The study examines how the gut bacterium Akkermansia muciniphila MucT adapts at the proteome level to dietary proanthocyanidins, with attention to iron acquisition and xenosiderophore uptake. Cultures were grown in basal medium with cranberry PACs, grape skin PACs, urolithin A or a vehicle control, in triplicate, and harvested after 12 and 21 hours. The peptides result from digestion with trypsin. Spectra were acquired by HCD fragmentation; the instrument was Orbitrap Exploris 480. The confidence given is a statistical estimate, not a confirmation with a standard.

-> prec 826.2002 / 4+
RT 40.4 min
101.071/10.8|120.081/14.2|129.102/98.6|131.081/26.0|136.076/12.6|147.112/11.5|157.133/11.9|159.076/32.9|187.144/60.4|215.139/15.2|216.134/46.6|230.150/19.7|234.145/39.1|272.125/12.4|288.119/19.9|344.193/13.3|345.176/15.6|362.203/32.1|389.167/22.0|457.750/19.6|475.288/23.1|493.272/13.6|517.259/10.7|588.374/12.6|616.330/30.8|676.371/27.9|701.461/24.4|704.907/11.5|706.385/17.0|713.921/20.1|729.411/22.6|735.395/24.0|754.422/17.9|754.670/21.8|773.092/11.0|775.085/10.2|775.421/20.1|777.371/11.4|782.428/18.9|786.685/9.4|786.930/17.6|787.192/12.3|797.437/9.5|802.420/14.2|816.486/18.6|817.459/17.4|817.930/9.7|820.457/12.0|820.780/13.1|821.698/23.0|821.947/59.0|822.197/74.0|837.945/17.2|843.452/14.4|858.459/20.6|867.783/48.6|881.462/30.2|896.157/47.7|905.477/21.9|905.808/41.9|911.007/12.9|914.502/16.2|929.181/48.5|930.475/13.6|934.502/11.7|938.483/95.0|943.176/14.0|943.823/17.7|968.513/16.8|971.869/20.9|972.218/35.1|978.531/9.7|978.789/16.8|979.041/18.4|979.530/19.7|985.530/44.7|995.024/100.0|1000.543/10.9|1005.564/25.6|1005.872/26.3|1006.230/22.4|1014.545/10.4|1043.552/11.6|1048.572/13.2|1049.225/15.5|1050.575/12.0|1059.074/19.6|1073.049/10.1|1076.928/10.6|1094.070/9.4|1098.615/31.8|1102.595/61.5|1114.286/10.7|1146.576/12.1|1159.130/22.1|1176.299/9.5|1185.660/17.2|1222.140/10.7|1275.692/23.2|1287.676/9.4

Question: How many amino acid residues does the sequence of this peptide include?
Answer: The peptide has 32 residues.

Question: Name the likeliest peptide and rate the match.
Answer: SAETKVINAAISKLNSAGRDPGAAYDLLIQSK
Confidence in the match: 99%
Other candidates: -

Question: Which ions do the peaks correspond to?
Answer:
y19(2+)	995.024
y1-H2O	129.102
y18(2+)	938.483
parent-NH3(4+) isotope	822.197
y21(2+)	1102.595
parent-NH3(4+)	821.947
b26(3+)	867.783
y27(3+)	929.181
y26(3+)	896.157
y2-H2O	216.134
b10	985.530
b27(3+) isotope	905.808
y2	234.145
b2	159.076
y3	362.203
b11	1098.615
b6	616.330
y17(2+)	881.462
b20(3+)	676.371
a2	131.081
y29(3+)	1005.564
y6	701.461
y21(3+)	735.395
y12	1275.692
y4	475.288
parent-H2O(4+)	821.698
b7	729.411
y22(2+)	1159.130
b4	389.167
b27(3+)	905.477
y29(4+) isotope	754.670
y28(3+)	971.869
y25(3+)	858.459
b24(3+) isotope	775.421
b14(2+)	713.921
b3	288.119
internal TK	230.150
y8	979.530
b9(2+)	457.750
y20(2+)	1059.074
y7	816.486
y29(4+)	754.422
y30(4+) isotope	786.930
y16(2+)	837.945
b12	1185.660
y20(3+)	706.385
b10-NH3	968.513
b9	914.502
y3-NH3	345.176
b8	843.452
y15(2+)	802.420
b28(3+)	943.176
b10(2+)	493.272
y3-H2O	344.193
y30(3+)	1048.572
immonium Y	136.076
y5	588.374
y24(3+)	820.457
y9	1050.575
b14-H2O(2+)	704.907
y1	147.112
y22(3+)	773.092
immonium Q	101.071
b5	517.259
b24(3+)	775.085
y21-NH3(2+)	1094.070
y30(4+)	786.685